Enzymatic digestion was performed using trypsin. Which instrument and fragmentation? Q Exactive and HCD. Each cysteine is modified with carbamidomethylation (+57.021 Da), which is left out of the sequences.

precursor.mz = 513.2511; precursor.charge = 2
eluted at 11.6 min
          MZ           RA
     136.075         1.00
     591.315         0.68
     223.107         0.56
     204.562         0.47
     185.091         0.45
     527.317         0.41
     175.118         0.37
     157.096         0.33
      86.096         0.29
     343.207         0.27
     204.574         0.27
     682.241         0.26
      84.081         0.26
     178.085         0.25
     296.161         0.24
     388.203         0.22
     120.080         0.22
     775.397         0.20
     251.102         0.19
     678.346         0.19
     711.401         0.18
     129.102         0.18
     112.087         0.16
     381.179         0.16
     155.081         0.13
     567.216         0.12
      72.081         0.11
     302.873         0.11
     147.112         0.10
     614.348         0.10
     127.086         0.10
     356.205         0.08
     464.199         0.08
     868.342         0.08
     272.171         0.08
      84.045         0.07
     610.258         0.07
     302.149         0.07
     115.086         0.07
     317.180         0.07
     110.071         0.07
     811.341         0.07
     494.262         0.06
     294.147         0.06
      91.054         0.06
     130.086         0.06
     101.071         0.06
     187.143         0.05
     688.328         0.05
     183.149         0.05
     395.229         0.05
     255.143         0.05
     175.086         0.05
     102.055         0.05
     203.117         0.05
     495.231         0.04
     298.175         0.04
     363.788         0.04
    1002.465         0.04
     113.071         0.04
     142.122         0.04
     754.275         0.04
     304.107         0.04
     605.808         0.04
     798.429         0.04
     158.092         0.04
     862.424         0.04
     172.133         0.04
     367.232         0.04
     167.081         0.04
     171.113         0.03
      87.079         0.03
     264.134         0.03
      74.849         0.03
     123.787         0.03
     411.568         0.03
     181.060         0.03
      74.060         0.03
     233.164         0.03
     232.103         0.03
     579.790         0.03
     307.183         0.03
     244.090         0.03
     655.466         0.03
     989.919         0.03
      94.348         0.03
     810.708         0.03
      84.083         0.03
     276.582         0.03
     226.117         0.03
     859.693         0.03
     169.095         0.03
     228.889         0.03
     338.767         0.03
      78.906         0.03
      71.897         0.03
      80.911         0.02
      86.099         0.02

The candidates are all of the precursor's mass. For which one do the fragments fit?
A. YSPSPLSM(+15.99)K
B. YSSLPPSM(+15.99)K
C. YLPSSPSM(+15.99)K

Candidate A. A count of matched b and y ions gives 11 for A, 7 for B and 4 for C.

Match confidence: 0.99
What each peak is:
mz,ion
136.08,immonium Y
591.32,y5
223.11,a2
527.32,y5-CH4SO
86.10,immonium L/I
84.08,immonium K-NH3
296.16,y5++
388.20,y7++
775.40,y7
251.10,b2
678.35,y6
711.40,y7-CH4SO
129.10,y1-H2O
381.18,y3
147.11,y1
614.35,y6-CH4SO
356.21,y7-CH4SO++
317.18,y3-CH4SO
494.26,y4
294.15,y2
130.09,y1-NH3
395.23,int. PSPL
298.18,int. SPL
798.43,y8-CH4SO
862.42,y8